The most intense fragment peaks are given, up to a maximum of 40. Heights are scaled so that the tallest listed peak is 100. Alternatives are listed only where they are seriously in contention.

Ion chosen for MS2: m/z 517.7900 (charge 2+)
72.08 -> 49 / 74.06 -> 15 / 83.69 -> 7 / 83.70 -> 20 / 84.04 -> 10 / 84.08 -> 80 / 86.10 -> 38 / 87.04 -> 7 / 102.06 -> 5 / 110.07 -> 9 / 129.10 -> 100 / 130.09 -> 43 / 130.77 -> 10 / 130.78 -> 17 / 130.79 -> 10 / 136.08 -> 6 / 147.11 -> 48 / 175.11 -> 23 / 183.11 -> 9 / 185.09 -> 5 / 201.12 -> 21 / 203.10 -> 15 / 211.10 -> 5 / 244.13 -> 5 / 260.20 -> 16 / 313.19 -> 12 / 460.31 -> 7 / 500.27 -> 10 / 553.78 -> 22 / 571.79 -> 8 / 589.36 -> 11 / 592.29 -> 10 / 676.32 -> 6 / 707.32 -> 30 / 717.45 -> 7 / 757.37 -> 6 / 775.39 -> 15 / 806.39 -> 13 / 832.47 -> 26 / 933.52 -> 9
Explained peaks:
immonium V	72.08
a(1)	74.06
immonium E-H2O	84.04
immonium K-NH3	84.08
immonium L/I	86.10
immonium E	102.06
y(1)-H2O	129.10
y(1)-NH3	130.09
y(1)	147.11
a(2)	175.11
internal TV-H2O	183.11
b(2)-H2O	185.09
internal TV	201.12
b(2)	203.10
internal DK	244.13
y(2)	260.20
y(4)	460.31
y(5)	589.36
b(6)	676.32
y(6)	717.45
b(7)-H2O	757.37
b(7)	775.39
y(7)	832.47
y(8)	933.52
Peptide candidates: {"TTDKETVLK": "99%"}
PTMs: none
Theoretical neutral mass: 1033.5655 Da
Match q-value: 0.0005
From protein: T-complex protein 11-like protein 1 (TCP11L1, Q9NUJ3)
Protein positions: 417-425
Organism: Homo sapiens
Observed mass: 1033.565 Da
Order taken from the database: none

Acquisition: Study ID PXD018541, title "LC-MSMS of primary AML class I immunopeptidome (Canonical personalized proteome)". This one is from Homo sapiens. Sample conditions: material: leukemic blasts; clinical group: acute myeloid leukemia; extract: MHC class I peptides. Digestion: none; peptides measured without protease treatment. Instrument = Q Exactive HF.